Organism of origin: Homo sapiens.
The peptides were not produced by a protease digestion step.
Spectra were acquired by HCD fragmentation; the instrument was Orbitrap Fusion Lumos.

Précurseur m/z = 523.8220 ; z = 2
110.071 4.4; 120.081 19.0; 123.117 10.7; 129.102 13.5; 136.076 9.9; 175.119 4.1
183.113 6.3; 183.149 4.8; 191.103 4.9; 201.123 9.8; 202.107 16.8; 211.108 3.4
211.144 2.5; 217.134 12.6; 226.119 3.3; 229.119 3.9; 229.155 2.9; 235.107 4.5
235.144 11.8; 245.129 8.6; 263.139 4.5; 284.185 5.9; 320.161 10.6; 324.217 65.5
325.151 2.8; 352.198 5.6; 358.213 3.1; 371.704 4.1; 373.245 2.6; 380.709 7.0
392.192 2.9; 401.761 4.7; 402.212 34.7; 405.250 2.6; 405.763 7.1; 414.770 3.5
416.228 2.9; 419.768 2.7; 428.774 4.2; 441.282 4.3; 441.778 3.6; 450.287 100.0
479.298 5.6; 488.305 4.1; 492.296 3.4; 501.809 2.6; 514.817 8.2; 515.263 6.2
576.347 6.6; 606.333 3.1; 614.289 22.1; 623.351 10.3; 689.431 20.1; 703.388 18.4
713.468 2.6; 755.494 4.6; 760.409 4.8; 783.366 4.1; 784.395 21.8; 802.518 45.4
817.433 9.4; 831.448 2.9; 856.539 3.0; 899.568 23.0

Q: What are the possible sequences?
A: FPLIRKTTA [high]

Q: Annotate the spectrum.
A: immonium F (120.081) | int(PL-CO) (183.149) | y2 (191.103) | int(PL) (211.144) | a2 (217.134) | b2 (245.129) | b3 (358.213) | y7++ (401.761) | b7-H2O++ (419.768) | b7++ (428.774) | y8-H2O++ (441.282) | y8-NH3++ (441.778) | y8++ (450.287) | b8++ (479.298) | prec-H2O++ (514.817) | y5 (576.347) | y6 (689.431) | b6 (755.494) | y7 (802.518) | b7 (856.539) | y8 (899.568)